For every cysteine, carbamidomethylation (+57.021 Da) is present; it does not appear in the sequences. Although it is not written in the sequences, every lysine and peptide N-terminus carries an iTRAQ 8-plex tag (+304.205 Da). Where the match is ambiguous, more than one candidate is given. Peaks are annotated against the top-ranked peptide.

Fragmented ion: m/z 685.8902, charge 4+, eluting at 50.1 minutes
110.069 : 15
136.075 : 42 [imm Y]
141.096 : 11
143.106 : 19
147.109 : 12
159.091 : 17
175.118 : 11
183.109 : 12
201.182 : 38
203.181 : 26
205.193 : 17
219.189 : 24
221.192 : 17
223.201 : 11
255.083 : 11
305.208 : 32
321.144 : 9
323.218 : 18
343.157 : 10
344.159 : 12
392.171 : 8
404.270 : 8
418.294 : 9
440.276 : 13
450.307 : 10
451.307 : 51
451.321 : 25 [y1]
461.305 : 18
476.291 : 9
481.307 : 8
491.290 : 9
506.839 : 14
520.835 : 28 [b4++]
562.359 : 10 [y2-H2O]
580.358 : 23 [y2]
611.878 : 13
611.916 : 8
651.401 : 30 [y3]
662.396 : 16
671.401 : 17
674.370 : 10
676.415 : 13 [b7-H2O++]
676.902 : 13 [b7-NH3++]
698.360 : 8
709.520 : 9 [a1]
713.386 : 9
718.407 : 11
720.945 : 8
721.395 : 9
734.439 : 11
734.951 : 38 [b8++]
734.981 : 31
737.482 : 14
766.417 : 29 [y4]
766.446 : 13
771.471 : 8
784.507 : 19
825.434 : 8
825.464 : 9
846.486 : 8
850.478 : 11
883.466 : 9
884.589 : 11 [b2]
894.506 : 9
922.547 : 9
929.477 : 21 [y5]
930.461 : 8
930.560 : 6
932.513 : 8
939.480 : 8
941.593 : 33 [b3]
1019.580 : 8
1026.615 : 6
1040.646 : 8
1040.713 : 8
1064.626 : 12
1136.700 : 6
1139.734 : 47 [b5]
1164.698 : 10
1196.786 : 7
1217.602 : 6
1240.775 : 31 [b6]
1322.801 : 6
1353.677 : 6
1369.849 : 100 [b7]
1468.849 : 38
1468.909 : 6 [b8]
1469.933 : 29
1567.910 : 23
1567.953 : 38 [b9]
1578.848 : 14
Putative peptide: KFGVVTEVVMIYDAEK (99%)
PTMs: only the fixed ones
Theoretical neutral mass: 2739.5649 Da
Precursor error: -12.1 ppm
Share of listed intensity explained: 36%
Cleavages seen: 13 of 15
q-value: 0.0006
Protein: RRM domain-containing protein (DAZAP1, A0ABI8A1P6)
Stretches of unproven order: K1-F2, M10-I11

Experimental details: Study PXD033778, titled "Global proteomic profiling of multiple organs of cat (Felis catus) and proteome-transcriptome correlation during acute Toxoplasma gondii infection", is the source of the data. The sample was taken from Felis catus. Experimental condition: time: 7 days post-infection. Digest: trypsin. Source instrument: TripleTOF 5600.